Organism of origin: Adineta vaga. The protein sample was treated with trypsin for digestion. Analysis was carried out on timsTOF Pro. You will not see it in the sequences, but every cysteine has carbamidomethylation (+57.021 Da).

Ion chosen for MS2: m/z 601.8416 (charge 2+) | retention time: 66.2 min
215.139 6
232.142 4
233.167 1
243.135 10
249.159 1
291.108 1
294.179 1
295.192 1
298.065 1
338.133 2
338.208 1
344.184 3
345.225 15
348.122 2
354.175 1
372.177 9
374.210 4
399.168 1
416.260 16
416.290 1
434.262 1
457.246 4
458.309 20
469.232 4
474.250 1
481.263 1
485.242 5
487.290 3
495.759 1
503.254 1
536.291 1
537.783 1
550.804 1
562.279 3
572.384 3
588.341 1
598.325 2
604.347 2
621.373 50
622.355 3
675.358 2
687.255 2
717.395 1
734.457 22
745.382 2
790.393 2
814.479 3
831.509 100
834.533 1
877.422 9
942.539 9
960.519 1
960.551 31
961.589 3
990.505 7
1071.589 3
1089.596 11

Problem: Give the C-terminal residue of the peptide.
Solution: That is arginine (R).

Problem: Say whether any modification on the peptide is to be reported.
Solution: Nope.

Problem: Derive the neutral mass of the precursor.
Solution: 1201.669 Da, i.e. (m/z − 1.00728) × 2.

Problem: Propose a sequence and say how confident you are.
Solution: {"LEEPIYLLGR": "99%"}

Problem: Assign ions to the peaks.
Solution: 232.142 (y2), 345.225 (y3), 458.309 (y4), 621.373 (y5), 734.457 (y6), 831.509 (y7), 416.260 (y7++), 960.551 (y8), 1089.596 (y9), 243.135 (b2), 372.177 (b3), 469.232 (b4), 745.382 (b6), 604.347 (y5-NH3), 814.479 (y7-NH3), 942.539 (y8-H2O), 1071.589 (y9-H2O), 536.291 (y9-H2O++), 215.139 (a2), 344.184 (a3), 374.210 (int PIY), 487.290 (int PIYL), 503.254 (int EPIY)

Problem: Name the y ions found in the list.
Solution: y2, y3, y4, y5, y6, y7, y8 and y9.